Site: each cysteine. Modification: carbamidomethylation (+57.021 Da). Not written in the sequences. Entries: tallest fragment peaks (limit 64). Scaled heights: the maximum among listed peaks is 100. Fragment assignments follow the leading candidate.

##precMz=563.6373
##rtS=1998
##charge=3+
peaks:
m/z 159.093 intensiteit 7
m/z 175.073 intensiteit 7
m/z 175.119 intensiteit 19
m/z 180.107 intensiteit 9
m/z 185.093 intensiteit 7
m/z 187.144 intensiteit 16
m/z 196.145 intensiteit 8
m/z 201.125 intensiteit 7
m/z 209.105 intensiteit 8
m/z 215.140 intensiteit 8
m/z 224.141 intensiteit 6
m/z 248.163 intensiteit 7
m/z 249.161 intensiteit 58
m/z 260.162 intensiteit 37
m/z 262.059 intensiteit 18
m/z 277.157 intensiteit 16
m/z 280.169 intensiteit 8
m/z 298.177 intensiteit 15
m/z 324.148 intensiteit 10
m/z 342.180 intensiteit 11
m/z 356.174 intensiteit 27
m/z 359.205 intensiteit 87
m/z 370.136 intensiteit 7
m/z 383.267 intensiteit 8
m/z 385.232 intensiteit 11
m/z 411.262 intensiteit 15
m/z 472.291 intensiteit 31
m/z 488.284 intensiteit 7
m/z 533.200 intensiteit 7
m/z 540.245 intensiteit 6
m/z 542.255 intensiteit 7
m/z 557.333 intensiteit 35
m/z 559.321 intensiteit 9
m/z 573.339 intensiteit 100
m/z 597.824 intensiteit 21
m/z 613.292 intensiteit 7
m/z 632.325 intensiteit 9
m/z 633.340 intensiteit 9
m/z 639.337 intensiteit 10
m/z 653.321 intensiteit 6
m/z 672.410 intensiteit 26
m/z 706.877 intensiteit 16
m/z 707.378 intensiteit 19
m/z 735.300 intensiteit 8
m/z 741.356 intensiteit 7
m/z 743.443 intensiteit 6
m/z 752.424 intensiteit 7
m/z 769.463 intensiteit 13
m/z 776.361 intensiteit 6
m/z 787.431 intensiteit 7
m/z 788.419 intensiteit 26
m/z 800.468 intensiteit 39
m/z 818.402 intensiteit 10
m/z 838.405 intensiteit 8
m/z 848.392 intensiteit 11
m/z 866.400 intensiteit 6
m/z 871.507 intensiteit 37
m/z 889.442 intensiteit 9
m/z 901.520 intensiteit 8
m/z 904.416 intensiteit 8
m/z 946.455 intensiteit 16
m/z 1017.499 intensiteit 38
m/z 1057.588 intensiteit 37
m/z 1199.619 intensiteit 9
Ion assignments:
y1 +R 175.119
y5 559.321
y5 2+ 280.169
y6 +L 672.410
y7 +A 743.443
y8 +Q 871.507
y14 2+ 706.877
y15 2+ +Y 788.419
b2 +IY 277.157
b8 818.402
b9 +Q 946.455
b10 +A 1017.499
y13-H2O 2+ 633.340
a2 249.161
y14 2+ M+1 707.378
Proposed peptide: IYEGANGIQALDLVGR, probability 0.65
Precursor neutral mass: 1687.890 Da

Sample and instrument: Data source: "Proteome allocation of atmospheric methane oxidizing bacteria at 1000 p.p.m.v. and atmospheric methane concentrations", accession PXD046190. The study's record names Methylocystis rosea SV97 and Methylocapsa palsarum. The sample: strain: MG08; material: cells from filter culture. Digestion of the proteins employed trypsin. Mass spectrometer: Orbitrap Exploris 480. Fragmentation method: HCD.